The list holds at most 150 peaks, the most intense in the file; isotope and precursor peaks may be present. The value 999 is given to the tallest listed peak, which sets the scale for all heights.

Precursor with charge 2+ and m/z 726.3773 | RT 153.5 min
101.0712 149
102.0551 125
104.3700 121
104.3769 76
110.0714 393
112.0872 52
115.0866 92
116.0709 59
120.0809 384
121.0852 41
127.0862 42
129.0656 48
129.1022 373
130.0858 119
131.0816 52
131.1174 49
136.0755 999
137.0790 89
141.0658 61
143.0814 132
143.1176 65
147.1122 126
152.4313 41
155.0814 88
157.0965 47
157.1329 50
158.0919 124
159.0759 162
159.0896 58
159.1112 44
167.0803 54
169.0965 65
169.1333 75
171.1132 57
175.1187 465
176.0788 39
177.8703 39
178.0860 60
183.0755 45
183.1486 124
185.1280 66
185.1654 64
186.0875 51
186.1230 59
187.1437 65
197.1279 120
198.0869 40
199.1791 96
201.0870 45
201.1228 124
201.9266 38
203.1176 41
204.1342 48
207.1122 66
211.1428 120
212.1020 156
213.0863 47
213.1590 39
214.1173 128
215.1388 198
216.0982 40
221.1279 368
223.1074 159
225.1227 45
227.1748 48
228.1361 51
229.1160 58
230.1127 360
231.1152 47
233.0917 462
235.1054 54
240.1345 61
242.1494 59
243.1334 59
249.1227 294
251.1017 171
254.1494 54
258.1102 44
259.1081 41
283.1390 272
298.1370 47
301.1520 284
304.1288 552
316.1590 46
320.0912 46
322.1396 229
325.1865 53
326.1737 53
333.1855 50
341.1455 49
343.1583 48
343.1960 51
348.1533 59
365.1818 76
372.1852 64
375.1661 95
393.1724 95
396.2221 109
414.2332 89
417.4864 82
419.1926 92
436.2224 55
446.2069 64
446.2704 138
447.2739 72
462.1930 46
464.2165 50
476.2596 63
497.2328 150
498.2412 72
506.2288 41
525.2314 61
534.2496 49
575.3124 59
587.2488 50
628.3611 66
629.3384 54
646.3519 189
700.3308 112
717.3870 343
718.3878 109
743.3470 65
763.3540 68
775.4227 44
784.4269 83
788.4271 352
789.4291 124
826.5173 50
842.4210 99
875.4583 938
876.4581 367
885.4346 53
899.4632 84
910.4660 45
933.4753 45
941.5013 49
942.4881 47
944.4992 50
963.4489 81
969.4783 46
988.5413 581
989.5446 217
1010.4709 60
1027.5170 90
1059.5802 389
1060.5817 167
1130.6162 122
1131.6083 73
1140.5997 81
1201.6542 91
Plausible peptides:
#1 YSAAALSAAAELSAR: almost certain, 99%
Modified residues: none; Theoretical neutral mass: 1450.7416 Da; Precursor mass error: -1.1 ppm; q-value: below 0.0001; Taxon: Bordetella bronchiseptica; Order not shown by the fragments: Y1-S2, S13-A14
Ion assignments: 136.0755 imm Y; 875.4583 y9; 988.5413 y10; 304.1288 b3-H2O; 175.1187 y1; 233.0917 b2-H2O; 1059.5802 y11; 876.4581 y9 iso1; 230.1127 internal SAA; 788.4271 y8; 717.3870 y7; 301.1520 internal SAAA; 322.1396 b3; 989.5446 y10 iso1; 215.1388 internal EL-CO; 646.3519 y6; 251.1017 b2; 1060.5817 y11 iso1; 159.0759 internal SA; 223.1074 a2; 212.1020 internal SAA-H2O; 446.2704 y4; 143.0814 internal AA; 214.1173 internal AAA; 102.0551 imm E; 158.0919 y1-NH3; 201.1228 internal LS; 789.4291 y8 iso1; 1130.6162 y12; 718.3878 y7 iso1; 393.1724 b4; 375.1661 b4-H2O; 115.0866 internal AA-CO; 1201.6542 y13; 137.0790 imm Y iso1; 365.1818 a4; 447.2739 y4 iso1; 185.1280 internal AL; 446.2069 b5-H2O; 141.0658 internal SA-H2O; 243.1334 internal EL; 575.3124 y5; 112.0872 imm R-NH3; 131.0816 internal SA-CO; 343.1960 internal AALS; 333.1855 y3; 157.1329 internal AL-CO; 464.2165 b5; 343.1583 internal AAAE; 231.1152 internal SAA iso1; 316.1590 y3-NH3; 201.0870 internal AE; 225.1227 internal EL-H2O; 183.0755 internal AE-H2O

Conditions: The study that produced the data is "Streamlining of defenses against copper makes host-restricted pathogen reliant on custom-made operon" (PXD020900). The sample is from Bordetella bronchiseptica. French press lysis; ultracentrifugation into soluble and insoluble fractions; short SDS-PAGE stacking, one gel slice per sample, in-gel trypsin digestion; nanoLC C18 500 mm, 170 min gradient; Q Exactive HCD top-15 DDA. Conditions of this sample: material: cells; medium: Stainer-Scholte medium. The digestion used trypsin. For these measurements the instrument was Q Exactive.